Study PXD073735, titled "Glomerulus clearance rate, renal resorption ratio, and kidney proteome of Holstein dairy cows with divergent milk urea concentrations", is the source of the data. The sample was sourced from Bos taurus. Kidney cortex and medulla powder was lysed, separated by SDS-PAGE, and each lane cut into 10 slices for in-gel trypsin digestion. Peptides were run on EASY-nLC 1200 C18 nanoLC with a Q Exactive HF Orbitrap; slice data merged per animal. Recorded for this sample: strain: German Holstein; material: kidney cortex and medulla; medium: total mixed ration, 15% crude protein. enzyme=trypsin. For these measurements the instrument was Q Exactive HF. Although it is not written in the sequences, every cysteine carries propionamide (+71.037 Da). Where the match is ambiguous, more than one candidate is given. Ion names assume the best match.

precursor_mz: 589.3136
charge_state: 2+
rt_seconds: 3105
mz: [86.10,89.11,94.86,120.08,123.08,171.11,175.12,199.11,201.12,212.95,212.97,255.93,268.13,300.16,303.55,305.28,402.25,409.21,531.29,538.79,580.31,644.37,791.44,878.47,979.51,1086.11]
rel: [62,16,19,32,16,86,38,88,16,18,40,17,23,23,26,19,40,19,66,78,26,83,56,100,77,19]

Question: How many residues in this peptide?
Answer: The peptide is 11 residues long.

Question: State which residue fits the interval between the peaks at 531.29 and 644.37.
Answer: The gap is 113.08, which matches leucine or isoleucine (L/I), residue mass 113.08.

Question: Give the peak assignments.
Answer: 175.12 y(1) +R; 402.25 y(4) +GVA; 531.29 y(5) +E; 644.37 y(6) +L; 791.44 y(7) +F; 878.47 y(8) +S; 979.51 y(9) +T; 538.79 y(10)++ +P; 199.11 b(2) +TP; 300.16 b(3) +T; 171.11 a(2); 580.31 precursor-H2O++; 86.10 L/I immonium; 120.08 F immonium

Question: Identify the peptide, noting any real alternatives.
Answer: TPTSFLEGVAR, 0.99

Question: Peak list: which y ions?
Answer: y1, y4, y5, y6, y7, y8, y9 and y10.

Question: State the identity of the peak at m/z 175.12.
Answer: m/z 175.12 is identified as y(1), representing the last residue (R), charge 1+.